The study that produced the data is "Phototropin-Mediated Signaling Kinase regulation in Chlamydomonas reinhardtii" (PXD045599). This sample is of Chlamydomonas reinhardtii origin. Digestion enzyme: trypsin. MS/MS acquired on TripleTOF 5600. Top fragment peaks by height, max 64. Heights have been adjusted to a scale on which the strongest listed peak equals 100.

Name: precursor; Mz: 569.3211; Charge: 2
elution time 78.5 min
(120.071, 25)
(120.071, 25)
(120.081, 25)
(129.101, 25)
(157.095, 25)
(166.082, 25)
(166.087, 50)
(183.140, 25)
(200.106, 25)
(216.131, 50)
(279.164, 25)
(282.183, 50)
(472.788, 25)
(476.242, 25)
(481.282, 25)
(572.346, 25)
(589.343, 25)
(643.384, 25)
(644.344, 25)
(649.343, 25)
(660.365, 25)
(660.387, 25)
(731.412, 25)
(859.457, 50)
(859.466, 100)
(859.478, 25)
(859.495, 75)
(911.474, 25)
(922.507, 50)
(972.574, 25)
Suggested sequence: SKYPLAAQLF (0.98)
Modified residues: none
Formula: C55H84N12O14
Mass error: +4.1 ppm
Matched intensity: 42%
Bond coverage: 7 of 9
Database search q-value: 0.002
Termini: one end was not made by the enzyme
Residues the ladder does not order: S1-K2, Y3-P4
Matched peaks: 120.081 Imm-F, 166.087 y1+, 216.131 b2+, 282.183 PLA internal, 476.242 b4+, 589.343 b5+, 660.365 b6+, 731.412 b7+, 859.466 b8+, 922.507 y8+